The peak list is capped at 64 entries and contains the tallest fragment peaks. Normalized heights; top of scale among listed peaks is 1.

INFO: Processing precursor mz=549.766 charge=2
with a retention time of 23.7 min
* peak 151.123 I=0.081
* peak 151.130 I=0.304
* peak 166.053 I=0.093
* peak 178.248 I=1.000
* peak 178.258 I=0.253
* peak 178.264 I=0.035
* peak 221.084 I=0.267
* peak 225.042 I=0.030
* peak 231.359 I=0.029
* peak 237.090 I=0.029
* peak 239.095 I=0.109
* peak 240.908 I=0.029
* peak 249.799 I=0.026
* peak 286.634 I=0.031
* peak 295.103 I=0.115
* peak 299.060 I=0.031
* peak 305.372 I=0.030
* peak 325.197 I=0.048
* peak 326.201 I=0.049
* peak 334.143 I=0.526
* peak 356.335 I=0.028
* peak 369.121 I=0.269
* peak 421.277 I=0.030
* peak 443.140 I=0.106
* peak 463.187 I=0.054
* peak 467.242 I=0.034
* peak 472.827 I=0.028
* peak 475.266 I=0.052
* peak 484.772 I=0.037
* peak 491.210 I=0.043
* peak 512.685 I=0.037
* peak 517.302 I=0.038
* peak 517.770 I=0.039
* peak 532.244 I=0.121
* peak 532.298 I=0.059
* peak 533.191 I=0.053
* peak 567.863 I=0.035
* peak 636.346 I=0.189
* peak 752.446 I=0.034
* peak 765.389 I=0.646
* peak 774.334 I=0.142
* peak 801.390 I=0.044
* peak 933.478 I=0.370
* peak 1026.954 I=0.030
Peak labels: y1+ (166.053) | y2+ (237.090) | y3+ (334.143) | y4+ (463.187) | y7+ (774.334) | b3+ (325.197) | b6+ (636.346) | b7+ (765.389) | b9+ (933.478) | b9++ (467.242) | p-CH4SO++ (517.770)
Peptide: APRPVDEPAM[Oxidation]
P(correct): 99%
Close rivals: nothing close
Mods: oxidation on M10
Calculated monoisotopic mass: 1097.5175 Da
Bonds covered: 5 of 9
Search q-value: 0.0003
Source protein: Mediator of RNA polymerase II transcription subunit 16 (MED16, Q9Y2X0)
Protein positions: 410-419
Taxon: Homo sapiens
Neutral mass: 1097.517 Da

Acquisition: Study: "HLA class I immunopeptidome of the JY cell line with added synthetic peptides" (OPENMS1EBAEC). This one is from Homo sapiens. Experimental condition: strain: JY cell line. Protease digestion: not performed. Ion dissociation was performed by CID.